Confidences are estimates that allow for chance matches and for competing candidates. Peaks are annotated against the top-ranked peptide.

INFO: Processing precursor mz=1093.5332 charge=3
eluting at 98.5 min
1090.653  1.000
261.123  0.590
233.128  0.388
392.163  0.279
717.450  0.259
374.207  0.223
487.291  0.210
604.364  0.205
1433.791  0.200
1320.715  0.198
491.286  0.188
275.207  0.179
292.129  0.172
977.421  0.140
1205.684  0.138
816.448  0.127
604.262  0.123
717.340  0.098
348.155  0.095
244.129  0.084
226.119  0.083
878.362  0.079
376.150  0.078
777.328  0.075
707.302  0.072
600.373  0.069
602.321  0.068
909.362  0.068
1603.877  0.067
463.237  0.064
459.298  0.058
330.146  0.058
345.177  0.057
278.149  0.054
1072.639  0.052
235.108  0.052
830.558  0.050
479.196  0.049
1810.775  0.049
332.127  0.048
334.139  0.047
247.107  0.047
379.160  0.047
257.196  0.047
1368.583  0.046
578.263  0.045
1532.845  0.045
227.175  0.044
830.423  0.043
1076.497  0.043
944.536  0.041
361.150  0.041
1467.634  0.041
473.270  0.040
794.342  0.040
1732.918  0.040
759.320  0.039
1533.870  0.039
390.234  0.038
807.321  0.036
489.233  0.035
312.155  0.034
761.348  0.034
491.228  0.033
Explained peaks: y2 +KK (275.207) | y3 +D (390.234) | y4 +T (491.286) | y5 +I (604.364) | y6 +L (717.450) | y9 +PYI (1090.653) | y10 +D (1205.684) | y11 +D (1320.715) | y12 +L (1433.791) | y13 +V (1532.845) | y14 +A (1603.877) | y15 +E (1732.918) | b3 +GYA (292.129) | b4 +S (379.160) | y2-H2O (257.196) | y4-H2O (473.270) | y9-H2O (1072.639) | b4-H2O (361.150) | int IL (227.175) | int PY-CO (233.128) | int YA (235.108) | int DK (244.129) | int PY (261.123) | int SPY-H2O (330.146) | int MEA (332.127) | int TDK (345.177) | int SPY (348.155) | int PYI (374.207) | int DPY (376.150) | int PYM (392.163) | int SPYM (479.196) | int PYIL (487.291) | int DPYI (489.233) | int PYMV (491.228) | int PYILI (600.373) | int PYMVTD (707.302)
Candidate sequences:
- GYASPYMVTDSDKMEAVLDDPYILITDKK, probability 99%
Modifications: none; Chemical formula: C146H228N32O49S2; Bonds covered: 14 of 28; Source protein: Chaperonin GroEL (groL, A0A0B6APH8); Position in protein: 196-224; Species: Priestia megaterium; Precursor neutral mass: 3277.578 Da

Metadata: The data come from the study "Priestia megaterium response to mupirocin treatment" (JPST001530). The sample was prepared from Priestia megaterium NBRC 15308 = ATCC 14581. Sample details: strain: NBRC 15308 (ATCC 14581). Digest: trypsin. The instrument was Q Exactive.